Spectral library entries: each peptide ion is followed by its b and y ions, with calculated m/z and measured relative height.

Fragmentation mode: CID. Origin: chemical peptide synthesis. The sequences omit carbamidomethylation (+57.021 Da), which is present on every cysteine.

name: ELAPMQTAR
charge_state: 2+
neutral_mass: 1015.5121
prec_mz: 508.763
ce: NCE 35
peak_mz: [175.12,238.13,243.13,246.16,303.66,314.17,347.20,352.18,387.70,411.22,444.24,475.26,542.26,606.30,670.32,703.36,771.37,774.39,842.41,887.48]
relInt: [2.9,0.1,6.4,3.4,0.3,8.2,11.9,100.0,23.2,0.3,1.7,8.2,0.5,2.5,0.4,43.1,0.4,12.8,0.8,2.5]
label: ["y1","y4++","b2","y2","y5++","b3","y3","y6++","y7++","b4","y8++","y4","b5","y5","b6","y6","b7","y7","b8","y8"]

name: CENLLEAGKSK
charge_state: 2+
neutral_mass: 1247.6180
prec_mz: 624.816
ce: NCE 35
peak_mz: [234.14,290.08,310.17,362.24,404.12,419.26,423.26,480.28,490.30,508.25,517.21,544.80,551.76,619.34,630.29,732.43,759.33,830.37,845.51,887.39,959.55,1015.49,1088.59,1102.52]
relInt: [10.1,21.9,4.4,17.2,29.7,22.9,10.3,19.8,54.2,11.1,27.2,23.3,10.9,18.4,4.8,66.2,16.8,8.6,100.0,54.7,50.9,4.4,3.5,64.0]
label: ["y2","b2","y6++","y3","b3","y4","y8++","y9++","y5","b9++","b4","y10++","b10++","y6","b5","y7","b6","b7","y8","b8","y9","b9","y10","b10"]

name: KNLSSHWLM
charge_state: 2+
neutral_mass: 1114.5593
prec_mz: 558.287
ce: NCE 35
peak_mz: [222.13,243.15,263.14,265.65,293.64,337.16,356.23,380.68,437.22,443.26,449.22,483.76,494.24,530.29,586.28,667.35,673.31,760.34,853.43,873.43,966.52,987.47]
relInt: [0.1,1.0,6.8,0.1,0.1,0.1,1.6,0.2,0.7,2.1,3.5,100.0,1.0,2.6,3.0,28.5,2.8,5.9,20.6,4.3,3.4,14.4]
label: ["b4++","b2","y2","b5++","y4++","y5++","b3","y6++","y7++","b4","y3","b8++","y8++","b5","y4","b6","y5","y6","b7","y7","b8","y8"]

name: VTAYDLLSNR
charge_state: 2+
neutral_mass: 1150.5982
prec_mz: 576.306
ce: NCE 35
peak_mz: [175.12,201.12,272.16,289.16,359.20,376.19,435.22,440.73,476.25,489.28,526.77,550.25,602.36,663.33,717.39,776.42,863.45,880.45,951.49,977.49,1052.54]
relInt: [1.5,14.8,6.8,14.5,2.3,83.9,10.7,1.0,14.1,42.7,14.1,15.2,24.4,20.0,52.8,40.6,6.0,43.3,100.0,3.1,7.3]
label: ["y1","b2","b3","y2","y6++","y3","b4","y7++","y8++","y4","y9++","b5","y5","b6","y6","b7","b8","y7","y8","b9","y9"]

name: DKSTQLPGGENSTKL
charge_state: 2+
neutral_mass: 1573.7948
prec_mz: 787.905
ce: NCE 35
peak_mz: [244.13,260.20,331.16,361.24,403.21,414.22,432.21,448.28,507.25,508.27,560.27,562.32,564.27,572.30,658.31,666.34,673.35,691.36,722.36,730.39,748.38,770.40,805.41,827.43,884.45,902.46,1013.49,1015.54,1127.53,1143.60,1214.56,1244.65,1315.61,1331.68]
relInt: [1.7,2.3,1.6,1.0,0.5,1.3,1.7,1.8,3.6,1.6,4.4,5.8,0.8,0.8,2.0,0.9,41.7,1.6,9.9,31.1,5.0,36.8,4.4,1.7,7.4,100.0,4.5,18.9,4.6,3.4,2.0,5.2,7.6,10.2]
label: ["b2","y2","b3","y3","y8++","b8++","b4","y4","b10++","y10++","b5","y5","b11++","y11++","b13++","y13++","b6","y6","b14++","y14++","y7","b7","y8","b8","b9","y9","b10","y10","b11","y11","b12","y12","b13","y13"]

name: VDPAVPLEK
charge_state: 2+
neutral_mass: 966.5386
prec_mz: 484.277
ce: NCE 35
peak_mz: [147.11,215.10,243.65,276.16,312.16,377.23,383.19,389.24,434.74,579.31,585.36,656.40,692.40,753.45,821.44,868.48]
relInt: [0.1,4.0,0.1,0.2,0.3,100.0,1.0,0.1,1.5,0.1,0.9,0.6,0.1,11.5,0.1,0.3]
label: ["y1","b2","y4++","y2","b3","y7++","b4","y3","y8++","b6","y5","y6","b7","y7","b8","y8"]